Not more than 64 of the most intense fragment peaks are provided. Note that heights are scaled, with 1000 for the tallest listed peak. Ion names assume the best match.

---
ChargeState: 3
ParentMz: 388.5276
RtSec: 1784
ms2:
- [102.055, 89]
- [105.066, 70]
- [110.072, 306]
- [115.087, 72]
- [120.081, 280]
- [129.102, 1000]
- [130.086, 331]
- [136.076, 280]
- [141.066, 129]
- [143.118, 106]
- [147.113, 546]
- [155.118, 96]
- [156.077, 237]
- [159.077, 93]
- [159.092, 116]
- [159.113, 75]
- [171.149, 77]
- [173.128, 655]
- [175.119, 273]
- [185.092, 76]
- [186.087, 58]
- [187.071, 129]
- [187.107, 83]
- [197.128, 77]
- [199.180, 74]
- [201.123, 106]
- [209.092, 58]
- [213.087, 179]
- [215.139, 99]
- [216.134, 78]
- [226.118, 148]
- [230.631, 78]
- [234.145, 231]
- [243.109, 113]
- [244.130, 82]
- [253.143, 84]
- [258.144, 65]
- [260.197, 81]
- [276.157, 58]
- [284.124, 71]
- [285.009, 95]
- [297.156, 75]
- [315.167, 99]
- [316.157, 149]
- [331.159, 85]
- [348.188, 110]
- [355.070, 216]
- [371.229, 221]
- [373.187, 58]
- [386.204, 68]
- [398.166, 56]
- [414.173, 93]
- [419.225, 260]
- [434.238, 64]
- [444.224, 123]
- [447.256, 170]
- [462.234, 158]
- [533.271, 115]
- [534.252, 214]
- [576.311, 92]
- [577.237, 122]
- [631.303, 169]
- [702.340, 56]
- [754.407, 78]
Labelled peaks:
y1 +K 147.113
y2 +S 234.145
y3 +N 348.188
y4 +A 419.225
y5 +D 534.252
y6 +P 631.303
y6++ 316.157
y7 +A 702.340
b2 +AD 187.071
b3 +K 315.167
b4 +F 462.234
b5 +A 533.271
y1-H2O 129.102
y1-NH3 130.086
y2-H2O 216.134
y3-NH3 331.159
b3-H2O 297.156
b4-H2O 444.224
a2 159.077
a4 434.238
APD internal 284.124
PDAN internal 398.166
imm F 120.081
Best hit: ADKFAPDANSK - very strong, 99%
Mods: none
Precursor error: -0.8 ppm
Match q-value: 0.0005
Neutral mass: 1162.561 Da

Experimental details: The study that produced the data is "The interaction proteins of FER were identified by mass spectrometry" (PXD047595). Taxonomy: Arabidopsis thaliana. The sample: genotype: FER-GFP transgenic; treatment: FER-GFP pull-down. The digest was prepared with trypsin. Spectra were acquired by HCD fragmentation; the instrument was Q Exactive Plus.